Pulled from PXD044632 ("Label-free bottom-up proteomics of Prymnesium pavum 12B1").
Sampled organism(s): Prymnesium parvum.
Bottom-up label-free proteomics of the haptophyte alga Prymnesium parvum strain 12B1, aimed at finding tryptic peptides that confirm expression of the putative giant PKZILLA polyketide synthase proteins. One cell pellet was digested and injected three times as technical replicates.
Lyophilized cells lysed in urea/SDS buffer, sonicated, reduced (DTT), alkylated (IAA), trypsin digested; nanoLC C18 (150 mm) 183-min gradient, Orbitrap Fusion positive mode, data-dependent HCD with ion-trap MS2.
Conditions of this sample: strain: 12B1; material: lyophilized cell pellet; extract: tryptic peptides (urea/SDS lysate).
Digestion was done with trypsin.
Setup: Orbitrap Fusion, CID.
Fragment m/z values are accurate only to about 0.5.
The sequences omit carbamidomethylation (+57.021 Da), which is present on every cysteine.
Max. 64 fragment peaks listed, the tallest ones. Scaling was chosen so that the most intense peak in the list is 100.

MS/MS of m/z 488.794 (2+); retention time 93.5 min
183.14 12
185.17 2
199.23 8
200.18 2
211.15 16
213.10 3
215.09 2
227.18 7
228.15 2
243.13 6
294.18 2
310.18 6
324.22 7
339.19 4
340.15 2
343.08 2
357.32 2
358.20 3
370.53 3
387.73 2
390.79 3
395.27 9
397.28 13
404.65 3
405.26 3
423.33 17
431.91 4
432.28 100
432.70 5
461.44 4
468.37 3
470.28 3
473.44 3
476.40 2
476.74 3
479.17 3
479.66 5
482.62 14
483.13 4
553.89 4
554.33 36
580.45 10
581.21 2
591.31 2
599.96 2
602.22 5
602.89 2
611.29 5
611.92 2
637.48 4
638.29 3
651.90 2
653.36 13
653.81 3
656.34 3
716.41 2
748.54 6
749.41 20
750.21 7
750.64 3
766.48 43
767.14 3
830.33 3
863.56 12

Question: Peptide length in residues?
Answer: The peptide has 8 residues.

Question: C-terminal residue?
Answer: Lysine, i.e. K.

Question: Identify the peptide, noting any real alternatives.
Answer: LPLVPYFK 99%

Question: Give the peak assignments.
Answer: y2 +FK = 294.18, y4 +PY = 554.33, y5 +V = 653.36, y6 +L = 766.48, y7 +P = 863.56, y7++ = 432.28, b2 +LP = 211.15, b3 +L = 324.22, b4 +V = 423.33, y6-NH3 = 749.41, b4-H2O = 405.26, a2 = 183.14, a4 = 395.27, y6-NH3 isotope = 750.21